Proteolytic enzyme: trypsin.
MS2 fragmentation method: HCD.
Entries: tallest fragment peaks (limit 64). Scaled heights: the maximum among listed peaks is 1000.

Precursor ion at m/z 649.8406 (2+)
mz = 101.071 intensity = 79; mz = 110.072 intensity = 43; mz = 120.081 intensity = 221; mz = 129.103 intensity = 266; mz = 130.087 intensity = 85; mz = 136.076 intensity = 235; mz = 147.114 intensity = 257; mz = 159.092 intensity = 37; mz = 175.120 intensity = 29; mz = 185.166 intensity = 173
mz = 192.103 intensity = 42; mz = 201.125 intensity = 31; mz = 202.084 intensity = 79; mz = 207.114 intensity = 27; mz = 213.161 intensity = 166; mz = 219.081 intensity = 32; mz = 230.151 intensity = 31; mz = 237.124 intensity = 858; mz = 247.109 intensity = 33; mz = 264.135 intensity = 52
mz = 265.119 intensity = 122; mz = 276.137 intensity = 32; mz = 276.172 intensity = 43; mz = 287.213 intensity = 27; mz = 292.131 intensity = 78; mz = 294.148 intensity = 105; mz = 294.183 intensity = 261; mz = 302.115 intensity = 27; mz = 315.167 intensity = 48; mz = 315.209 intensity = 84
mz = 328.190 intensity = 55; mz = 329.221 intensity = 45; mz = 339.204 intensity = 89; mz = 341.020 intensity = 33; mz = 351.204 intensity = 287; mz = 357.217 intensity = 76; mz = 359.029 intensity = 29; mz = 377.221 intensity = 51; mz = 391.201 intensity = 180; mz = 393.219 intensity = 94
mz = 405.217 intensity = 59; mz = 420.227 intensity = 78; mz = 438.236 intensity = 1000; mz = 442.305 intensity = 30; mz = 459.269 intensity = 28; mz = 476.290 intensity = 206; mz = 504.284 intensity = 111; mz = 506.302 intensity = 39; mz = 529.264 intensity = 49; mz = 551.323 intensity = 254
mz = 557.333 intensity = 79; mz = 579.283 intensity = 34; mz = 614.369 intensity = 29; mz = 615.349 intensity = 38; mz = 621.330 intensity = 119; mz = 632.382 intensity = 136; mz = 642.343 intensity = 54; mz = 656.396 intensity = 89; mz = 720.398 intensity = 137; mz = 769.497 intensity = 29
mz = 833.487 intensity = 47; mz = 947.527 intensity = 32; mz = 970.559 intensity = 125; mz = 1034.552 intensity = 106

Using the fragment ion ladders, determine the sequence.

The precursor sits at m/z 649.8406 with charge 2+, so the neutral mass is 1297.667 Da.

y series read C-terminus first; origin at water plus a proton (19.018):
y1 147.114: +128.096 = K
y2 294.148: +147.034 = M(+15.99)
y3 393.219: +99.071 = V
y4 506.302: +113.083 = L/I
y5 621.330: +115.028 = D
y6 720.398: +99.068 = V
y7 833.487: +113.089 = L/I
y8 947.527: +114.040 = N
y9 1034.552: +87.025 = S
Remainder from the last y ion to MH+: 264.12 = a mass that would fit T + Y

The b-ion series, read from the N-terminus, with a start of 1.007 (one proton):
b2 265.119: +264.112 = a mass that would fit T + Y
b? 579.283: +314.164 = a mass that would fit K + W

That gives <264.112>SNLVDLVM(+15.99)K; these steps do not settle the rest. L is written for L/I.

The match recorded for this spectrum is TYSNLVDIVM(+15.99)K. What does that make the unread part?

- TY: calculated 264.111, observed 264.112
Peptide mass: 1297.659 Da (calculated).

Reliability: 99%
Identified fragments:
147.11  y1
294.15  y2
393.22  y3
506.30  y4
621.33  y5
720.40  y6
833.49  y7
947.53  y8
1034.55  y9
265.12  b2
579.28  b5
129.10  y1-H2O
130.09  y1-NH3
230.15  y2-CH4SO
276.14  y2-H2O
329.22  y3-CH4SO
442.31  y4-CH4SO
557.33  y5-CH4SO
656.40  y6-CH4SO
970.56  y9-CH4SO
247.11  b2-H2O
237.12  a2
315.17  int. SNL
328.19  int. LVD
136.08  immonium Y